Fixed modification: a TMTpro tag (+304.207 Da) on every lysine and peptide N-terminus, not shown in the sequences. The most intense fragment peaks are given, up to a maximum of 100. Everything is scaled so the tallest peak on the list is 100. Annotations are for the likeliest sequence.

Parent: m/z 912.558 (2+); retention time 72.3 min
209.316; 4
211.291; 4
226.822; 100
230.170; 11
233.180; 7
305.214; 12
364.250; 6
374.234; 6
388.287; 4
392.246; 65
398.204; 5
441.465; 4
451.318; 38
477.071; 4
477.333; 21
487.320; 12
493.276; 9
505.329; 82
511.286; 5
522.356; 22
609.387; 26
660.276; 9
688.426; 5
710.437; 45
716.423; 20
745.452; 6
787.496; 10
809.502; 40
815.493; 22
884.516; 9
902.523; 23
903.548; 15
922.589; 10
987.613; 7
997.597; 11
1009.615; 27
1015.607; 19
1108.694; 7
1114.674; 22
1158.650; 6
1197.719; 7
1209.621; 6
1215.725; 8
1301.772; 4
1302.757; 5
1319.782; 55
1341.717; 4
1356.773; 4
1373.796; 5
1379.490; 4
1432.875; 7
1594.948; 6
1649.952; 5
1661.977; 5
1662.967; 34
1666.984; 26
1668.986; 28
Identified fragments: 305.214 is intact tag | 364.250 is a1 | 392.246 is b1 | 398.204 is int PNVS | 451.318 is y1 | 477.333 is a2 | 487.320 is b2-H2O | 505.329 is b2 | 511.286 is int PNVSI | 522.356 is y2 | 609.387 is y3 | 688.426 is a4 | 710.437 is y4 | 716.423 is b4 | 787.496 is a5 | 809.502 is y5 | 815.493 is b5 | 884.516 is b6-H2O | 902.523 is b6 | 903.548 is parent-H2O 2+ | 922.589 is y6 | 987.613 is a7 | 997.597 is b7-H2O | 1009.615 is y7 | 1015.607 is b7 | 1108.694 is y8 | 1114.674 is b8 | 1197.719 is b9-H2O | 1215.725 is b9 | 1301.772 is y10-H2O | 1302.757 is b10 | 1319.782 is y10 | 1356.773 is b11-NH3 | 1373.796 is b11 | 1432.875 is y11
Ranking: {"SLPNVSIVTSAK": "very high, 99%"}
Mods: only the fixed ones | Explained intensity: 70% | Bonds covered: 10 of 11 | Protein: Alkyl hydroperoxide reductase, subunit F (ahpF, Q6MK91) | Observed mass: 1823.101 Da | Residues whose order the peaks leave open: P3-N4

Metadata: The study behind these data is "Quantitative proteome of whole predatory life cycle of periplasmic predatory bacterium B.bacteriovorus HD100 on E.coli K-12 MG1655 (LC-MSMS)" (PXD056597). The origin of the sample is Bdellovibrio bacteriovorus HD100. Recorded for this sample: strain: HD100 and K-12 MG1655; material: cell pellet; genotype: wild type; medium: Ca/HEPES buffer. The sample was digested using trypsin. Data were collected on Orbitrap Fusion Lumos.